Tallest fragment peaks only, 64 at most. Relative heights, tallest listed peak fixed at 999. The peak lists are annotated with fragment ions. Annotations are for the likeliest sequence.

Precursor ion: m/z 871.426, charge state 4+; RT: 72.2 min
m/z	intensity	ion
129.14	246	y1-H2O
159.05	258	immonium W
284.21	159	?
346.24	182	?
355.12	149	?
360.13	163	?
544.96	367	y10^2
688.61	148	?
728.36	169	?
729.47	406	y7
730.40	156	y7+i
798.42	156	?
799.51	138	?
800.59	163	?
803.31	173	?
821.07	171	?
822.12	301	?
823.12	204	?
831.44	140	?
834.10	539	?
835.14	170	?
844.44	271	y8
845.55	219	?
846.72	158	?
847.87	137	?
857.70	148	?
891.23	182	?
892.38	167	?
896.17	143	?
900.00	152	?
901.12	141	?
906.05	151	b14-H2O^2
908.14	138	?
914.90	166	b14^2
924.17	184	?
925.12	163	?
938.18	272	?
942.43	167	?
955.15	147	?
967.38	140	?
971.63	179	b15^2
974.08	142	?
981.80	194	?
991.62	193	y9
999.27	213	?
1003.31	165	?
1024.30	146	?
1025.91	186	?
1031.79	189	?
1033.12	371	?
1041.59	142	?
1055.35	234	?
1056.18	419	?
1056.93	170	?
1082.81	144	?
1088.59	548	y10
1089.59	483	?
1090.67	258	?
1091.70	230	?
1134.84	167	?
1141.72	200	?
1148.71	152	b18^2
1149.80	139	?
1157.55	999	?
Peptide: YYYDGKDYIEFNKEIPAWVPFDPAAQ[+0.9840]ITK
Estimated probability: 75%
Neutral mass: 3481.675 Da

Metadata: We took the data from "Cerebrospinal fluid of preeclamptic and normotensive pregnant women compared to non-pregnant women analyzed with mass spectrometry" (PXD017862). Sample from Homo sapiens. The study asks whether pregnancy-related proteins in cerebrospinal fluid are associated with preeclampsia. CSF collected at spinal anesthesia from preeclamptic women, normotensive pregnant women and non-pregnant women was compared by label-free proteomics. The sample: material: cerebrospinal fluid. The protease used was trypsin. The peptide ions were fragmented by HCD; the mass spectrometer was Orbitrap Fusion Lumos. Fragment masses are of low resolution, good to about 0.5 m/z.